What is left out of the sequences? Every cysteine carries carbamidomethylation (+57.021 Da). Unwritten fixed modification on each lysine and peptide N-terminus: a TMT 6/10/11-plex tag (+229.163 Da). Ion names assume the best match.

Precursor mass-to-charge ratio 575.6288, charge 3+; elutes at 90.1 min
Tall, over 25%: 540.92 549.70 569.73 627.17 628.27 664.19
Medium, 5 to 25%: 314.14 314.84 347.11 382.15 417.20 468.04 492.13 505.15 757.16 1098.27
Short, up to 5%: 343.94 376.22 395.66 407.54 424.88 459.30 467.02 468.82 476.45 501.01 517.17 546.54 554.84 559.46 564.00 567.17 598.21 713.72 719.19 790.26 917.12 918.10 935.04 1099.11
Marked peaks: 417.20 (y3), 314.14 (y5++), 790.26 (y6), 395.66 (y6++), 468.04 (b6++), 1098.27 (b7), 549.70 (b7++), 598.21 (b8++), 540.92 (b7-H2O++), 627.17 (y5 or y10++), 569.73 (precursor-H2O+++), 1099.11 (b7 M+1)
Suggested sequence: ELSCESYPIELR
Confidence: 90%
PTMs: only the fixed ones | Formula: C72[13C]4H122N17[15N]O25S | Calculated monoisotopic mass: 1723.8654 Da | Error: -0.5 ppm | Share of listed intensity explained: 62% | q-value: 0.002 | From protein: Adhesion G protein-coupled receptor L3 (Adgrl3, Q80TS3) | Location: 101-112 | Organism: Mus musculus | Observed mass: 1723.865 Da | Order taken from the database: E1-S6, E10-R12

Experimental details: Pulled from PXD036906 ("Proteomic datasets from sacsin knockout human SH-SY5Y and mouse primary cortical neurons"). Species: Mus musculus. For digestion, trypsin was used. The method of fragmentation was CID. The fragment scans are low resolution (about ±0.5 m/z).